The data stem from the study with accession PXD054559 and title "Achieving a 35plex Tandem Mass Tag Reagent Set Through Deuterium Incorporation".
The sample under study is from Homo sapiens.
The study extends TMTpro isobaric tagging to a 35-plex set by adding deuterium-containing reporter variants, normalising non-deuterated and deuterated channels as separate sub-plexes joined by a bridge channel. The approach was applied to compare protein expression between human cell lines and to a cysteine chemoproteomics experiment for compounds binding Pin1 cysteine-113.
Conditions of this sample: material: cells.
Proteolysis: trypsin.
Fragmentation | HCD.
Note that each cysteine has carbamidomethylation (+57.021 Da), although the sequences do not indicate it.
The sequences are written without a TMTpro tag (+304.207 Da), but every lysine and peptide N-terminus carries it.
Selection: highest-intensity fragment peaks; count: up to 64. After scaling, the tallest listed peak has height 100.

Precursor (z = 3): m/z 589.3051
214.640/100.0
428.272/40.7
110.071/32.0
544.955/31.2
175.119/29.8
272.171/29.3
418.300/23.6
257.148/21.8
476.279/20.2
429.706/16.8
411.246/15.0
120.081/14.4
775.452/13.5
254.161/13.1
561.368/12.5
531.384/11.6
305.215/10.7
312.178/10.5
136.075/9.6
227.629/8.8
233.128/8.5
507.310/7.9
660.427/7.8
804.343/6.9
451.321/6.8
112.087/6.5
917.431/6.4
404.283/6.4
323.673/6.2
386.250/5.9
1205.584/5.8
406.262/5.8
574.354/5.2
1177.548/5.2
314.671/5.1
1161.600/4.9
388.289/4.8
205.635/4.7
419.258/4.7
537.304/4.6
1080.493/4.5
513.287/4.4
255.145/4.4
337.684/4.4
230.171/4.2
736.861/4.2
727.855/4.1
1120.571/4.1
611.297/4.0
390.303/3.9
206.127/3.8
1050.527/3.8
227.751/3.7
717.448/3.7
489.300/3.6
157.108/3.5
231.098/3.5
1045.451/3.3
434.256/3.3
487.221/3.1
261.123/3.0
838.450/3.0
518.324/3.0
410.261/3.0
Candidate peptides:
#1 NGIPYLNQEEER (very likely)
PTMs: only the fixed ones; Formula: C70[13C]7H121N19[15N]2O26; Error: -1.8 ppm; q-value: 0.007; Species: Homo sapiens; Observed mass: 1764.893 Da; Order not shown by the fragments: N7-E11
Explained peaks: 112.087 is imm(R-NH3); 136.075 is imm(Y); 157.108 is y1-H2O; 175.119 is y1; 305.215 is tag ion; 419.258 is b1; 476.279 is b2; 561.368 is a3; 804.343 is y6; 917.431 is y7; 1080.493 is y8; 1177.548 is y9